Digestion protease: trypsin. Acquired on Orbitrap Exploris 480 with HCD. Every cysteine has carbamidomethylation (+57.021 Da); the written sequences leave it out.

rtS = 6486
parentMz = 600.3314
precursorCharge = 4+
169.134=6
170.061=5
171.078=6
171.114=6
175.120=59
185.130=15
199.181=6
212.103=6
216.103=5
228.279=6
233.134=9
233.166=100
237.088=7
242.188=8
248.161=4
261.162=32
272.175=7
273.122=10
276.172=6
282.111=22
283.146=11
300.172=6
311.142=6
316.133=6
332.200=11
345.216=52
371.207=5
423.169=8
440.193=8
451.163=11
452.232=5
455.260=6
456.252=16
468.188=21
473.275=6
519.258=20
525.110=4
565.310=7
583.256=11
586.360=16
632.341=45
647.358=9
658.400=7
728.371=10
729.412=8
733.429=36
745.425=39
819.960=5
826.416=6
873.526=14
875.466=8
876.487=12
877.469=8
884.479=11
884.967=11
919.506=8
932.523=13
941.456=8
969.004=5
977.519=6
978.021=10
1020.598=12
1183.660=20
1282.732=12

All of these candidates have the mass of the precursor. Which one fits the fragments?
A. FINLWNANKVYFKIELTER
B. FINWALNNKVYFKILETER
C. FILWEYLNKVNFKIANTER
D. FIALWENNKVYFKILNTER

Choice D (FIALWENNKVYFKILNTER). Matched b and y ions per candidate: 3 for A, 4 for B, 3 for C and 13 for D.

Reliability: very strong, 99%
Peak assignments: y1+ = 175.120 | int(IA) = 185.130 | a2+ = 233.166 | int(KI) = 242.188 | b2+ = 261.162 | int(FK) = 276.172 | int(YF-CO) = 283.146 | int(LW) = 300.172 | int(YF) = 311.142 | int(WE) = 316.133 | b3+ = 332.200 | y4+ = 519.258 | y5+ = 632.341 | y6+ = 745.425 | y13++ = 819.960 | y7+ = 873.526 | y14++ = 884.479 | y15-NH3++ = 969.004 | y15++ = 977.519 | y15++ M+1 = 978.021 | y8+ = 1020.598 | y9+ = 1183.660 | y10+ = 1282.732